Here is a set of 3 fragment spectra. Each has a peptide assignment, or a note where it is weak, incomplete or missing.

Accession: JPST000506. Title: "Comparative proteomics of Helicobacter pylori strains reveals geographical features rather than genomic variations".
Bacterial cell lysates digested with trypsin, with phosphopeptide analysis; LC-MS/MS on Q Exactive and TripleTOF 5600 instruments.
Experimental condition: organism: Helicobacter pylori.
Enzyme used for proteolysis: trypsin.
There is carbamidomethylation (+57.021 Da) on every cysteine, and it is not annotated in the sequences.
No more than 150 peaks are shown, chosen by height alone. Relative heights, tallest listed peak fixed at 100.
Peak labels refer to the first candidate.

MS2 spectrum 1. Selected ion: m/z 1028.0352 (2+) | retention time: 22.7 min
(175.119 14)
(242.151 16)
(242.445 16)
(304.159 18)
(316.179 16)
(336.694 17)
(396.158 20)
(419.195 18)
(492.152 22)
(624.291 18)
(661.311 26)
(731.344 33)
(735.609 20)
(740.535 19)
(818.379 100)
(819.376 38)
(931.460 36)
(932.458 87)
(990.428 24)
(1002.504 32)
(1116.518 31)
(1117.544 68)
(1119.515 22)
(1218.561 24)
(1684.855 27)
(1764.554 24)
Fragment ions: 175.119 y1 +R, 304.159 y2 +E, 419.195 y3 +D, 990.428 y8, 1218.561 y10 +VE, 242.151 b2 +QL
Interpretation: QLQLIQLVEVLEDDDER - 0.90
Chemical formula: C88H147N23O33; Matched intensity: 14%

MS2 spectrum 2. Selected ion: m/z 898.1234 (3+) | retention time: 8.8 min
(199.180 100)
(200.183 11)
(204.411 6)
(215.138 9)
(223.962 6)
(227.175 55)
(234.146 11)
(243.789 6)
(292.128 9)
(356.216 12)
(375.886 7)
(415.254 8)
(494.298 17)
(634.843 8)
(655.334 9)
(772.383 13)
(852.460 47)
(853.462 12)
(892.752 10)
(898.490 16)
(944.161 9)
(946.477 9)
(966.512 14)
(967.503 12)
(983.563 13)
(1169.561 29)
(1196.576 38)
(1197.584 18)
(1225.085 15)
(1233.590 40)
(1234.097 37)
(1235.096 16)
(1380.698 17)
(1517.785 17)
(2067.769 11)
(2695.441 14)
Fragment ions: 234.146 y2 +SK, 494.298 y4 +LF, 852.460 y7 +PNF, 966.512 y8 +N, 1196.576 y10 +TE, 655.334 y11++ +I, 1380.698 y12 +A, 1517.785 y13 +H, 1233.590 y21++, 227.175 b2 +LL, 356.216 b3 +E, 1225.085 y21-NH3++, 199.180 a2, 215.138 int(IT), 200.183 a2 13C, 853.462 y7 13C, 1197.584 y10 13C, 1234.097 y21++ 13C
Interpretation: LLESETM[+15.9949]ELLHAITENPNFLFSK - 0.90
Chemical formula: C121H190N28O39S; Matched intensity: 70%

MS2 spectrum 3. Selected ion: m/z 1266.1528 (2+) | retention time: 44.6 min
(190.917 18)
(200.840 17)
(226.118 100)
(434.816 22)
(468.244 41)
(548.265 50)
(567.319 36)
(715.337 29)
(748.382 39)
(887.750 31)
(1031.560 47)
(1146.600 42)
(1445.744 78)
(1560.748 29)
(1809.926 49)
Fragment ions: nothing assigned
Interpretation: unknown